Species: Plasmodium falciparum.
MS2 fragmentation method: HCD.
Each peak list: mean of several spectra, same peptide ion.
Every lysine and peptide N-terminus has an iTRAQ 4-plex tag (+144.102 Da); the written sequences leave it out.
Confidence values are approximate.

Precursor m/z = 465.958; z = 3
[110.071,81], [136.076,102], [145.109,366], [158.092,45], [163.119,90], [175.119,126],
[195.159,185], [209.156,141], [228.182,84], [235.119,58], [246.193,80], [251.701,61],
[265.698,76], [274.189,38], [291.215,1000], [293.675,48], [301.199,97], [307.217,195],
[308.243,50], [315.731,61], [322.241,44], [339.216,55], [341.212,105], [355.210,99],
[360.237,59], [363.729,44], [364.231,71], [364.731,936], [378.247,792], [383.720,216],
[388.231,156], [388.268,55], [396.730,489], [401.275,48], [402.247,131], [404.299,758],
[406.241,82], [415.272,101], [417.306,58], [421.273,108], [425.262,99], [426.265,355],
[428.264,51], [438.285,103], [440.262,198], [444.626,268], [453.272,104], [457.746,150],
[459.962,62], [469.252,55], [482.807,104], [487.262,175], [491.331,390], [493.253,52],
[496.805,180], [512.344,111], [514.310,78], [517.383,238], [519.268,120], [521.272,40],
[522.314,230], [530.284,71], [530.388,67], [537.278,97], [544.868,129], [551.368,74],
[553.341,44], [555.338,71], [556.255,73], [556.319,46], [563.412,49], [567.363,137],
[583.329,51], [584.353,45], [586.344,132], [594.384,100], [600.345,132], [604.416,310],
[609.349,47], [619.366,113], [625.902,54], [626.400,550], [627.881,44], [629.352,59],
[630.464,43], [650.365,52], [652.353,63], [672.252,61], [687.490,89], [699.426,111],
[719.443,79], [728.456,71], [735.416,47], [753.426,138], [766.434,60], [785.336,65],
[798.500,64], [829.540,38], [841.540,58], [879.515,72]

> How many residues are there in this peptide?
8 residues long.

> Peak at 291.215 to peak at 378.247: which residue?
That is a gap of 87.032, so it matches serine (S) (residue mass 87.032).

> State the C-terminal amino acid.
That is lysine (K).

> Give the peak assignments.
291.215 [y1]; 378.247 [y2]; 491.331 [y3]; 604.416 [y4]; 719.443 [y5]; 417.306 [b1]; 209.156 [b1^2]; 530.388 [b2]; 265.698 [b2^2]; 339.216 [b3^2]; 396.730 [b4^2]; 453.272 [b5^2]; 274.189 [y1-17]; 360.237 [y2-18]; 728.456 [b4-64]; 841.540 [b5-64]; 444.626 [p-64^3]; 145.109 [tag ion]

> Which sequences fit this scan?
KLM(ox)DLISK
Match confidence: 0.99